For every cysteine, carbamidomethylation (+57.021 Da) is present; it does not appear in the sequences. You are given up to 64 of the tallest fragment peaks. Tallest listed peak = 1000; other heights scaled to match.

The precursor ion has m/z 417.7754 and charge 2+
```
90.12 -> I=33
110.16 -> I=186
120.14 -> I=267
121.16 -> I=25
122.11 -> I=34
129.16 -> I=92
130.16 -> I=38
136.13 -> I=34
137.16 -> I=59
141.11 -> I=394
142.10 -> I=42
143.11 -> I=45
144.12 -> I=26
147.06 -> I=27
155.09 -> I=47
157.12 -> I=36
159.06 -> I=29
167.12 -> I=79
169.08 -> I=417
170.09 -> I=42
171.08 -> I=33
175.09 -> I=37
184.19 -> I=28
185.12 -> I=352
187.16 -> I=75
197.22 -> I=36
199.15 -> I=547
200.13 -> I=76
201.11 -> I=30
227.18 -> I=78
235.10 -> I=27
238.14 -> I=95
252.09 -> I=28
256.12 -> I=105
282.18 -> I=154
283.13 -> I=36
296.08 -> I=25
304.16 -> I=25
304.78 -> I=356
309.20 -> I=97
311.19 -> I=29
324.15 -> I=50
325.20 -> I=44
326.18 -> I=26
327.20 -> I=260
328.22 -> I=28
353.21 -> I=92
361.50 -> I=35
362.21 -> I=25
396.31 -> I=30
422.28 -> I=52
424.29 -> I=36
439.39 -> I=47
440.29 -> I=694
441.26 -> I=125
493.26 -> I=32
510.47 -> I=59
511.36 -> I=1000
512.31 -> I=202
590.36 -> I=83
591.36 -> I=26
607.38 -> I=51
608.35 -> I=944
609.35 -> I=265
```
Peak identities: y1 +R[Label:13C(6)15N(4)] 185.12, y2 +A 256.12, y3 +A 327.20, y4 +L 440.29, y5 +A 511.36, y6 +P 608.35, y6^2 304.78, b2 +LL 227.18, b3 +P 324.15, y1-H2O 167.12, y2-H2O 238.14, y3-H2O 309.20, y6-H2O 590.36, a2 199.15, y4 iso1 441.26, y5 iso1 512.31, y6 iso1 609.35
Hits:
#1 LLPALAAR[Label:13C(6)15N(4)] 0.99
Mods: a heavy SILAC label on R8
Elemental formula: C32[13C]6H69N7[15N]4O9
Monoisotopic mass: 833.5362 Da
Error: +0.0 ppm
Measured neutral mass: 833.536 Da

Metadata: The sample was sourced from Homo sapiens. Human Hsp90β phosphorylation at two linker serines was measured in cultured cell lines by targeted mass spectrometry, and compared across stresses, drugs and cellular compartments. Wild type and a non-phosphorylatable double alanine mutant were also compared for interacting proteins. MS/MS acquired on Orbitrap Fusion. Fragments were measured at unit resolution, so match them within 0.5 m/z.